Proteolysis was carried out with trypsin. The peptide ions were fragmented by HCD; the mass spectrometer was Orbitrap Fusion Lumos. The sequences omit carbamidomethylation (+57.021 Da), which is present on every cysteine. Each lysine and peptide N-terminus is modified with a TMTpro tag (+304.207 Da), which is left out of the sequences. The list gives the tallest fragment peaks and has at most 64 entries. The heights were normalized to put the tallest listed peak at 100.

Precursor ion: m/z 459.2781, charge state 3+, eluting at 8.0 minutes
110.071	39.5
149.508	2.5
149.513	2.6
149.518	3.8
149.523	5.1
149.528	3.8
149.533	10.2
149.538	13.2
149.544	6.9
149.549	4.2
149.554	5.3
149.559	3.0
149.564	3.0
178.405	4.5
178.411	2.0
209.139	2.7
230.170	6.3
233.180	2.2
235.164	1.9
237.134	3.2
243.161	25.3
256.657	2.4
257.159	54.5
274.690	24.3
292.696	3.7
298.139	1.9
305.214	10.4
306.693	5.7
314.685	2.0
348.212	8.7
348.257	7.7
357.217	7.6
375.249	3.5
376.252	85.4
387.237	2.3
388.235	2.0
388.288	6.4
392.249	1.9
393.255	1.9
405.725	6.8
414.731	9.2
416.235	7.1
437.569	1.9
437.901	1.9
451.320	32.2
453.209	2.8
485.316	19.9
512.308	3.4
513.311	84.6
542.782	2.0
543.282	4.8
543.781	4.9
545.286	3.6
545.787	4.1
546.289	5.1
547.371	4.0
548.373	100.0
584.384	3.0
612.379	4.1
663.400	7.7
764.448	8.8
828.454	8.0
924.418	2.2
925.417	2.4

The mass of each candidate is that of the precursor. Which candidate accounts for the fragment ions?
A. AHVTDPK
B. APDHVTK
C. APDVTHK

The answer is A, AHVTDPK. Compare the matched b and y ions: 13 for A, 2 for B and 2 for C.

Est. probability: 0.99
Fragment annotation: 110.071 = imm(H); 209.139 = internal HV-CO; 237.134 = internal HV; 257.159 = b2++; 274.690 = y2++; 305.214 = whole tag; 306.693 = b3++; 348.212 = b4-H2O++; 348.257 = a1; 357.217 = b4++; 376.252 = b1; 405.725 = b5-H2O++; 414.731 = b5++; 451.320 = y1; 453.209 = internal HVTD; 485.316 = a2; 513.311 = b2; 548.373 = y2; 584.384 = a3; 612.379 = b3; 663.400 = y3; 764.448 = y4; 828.454 = b5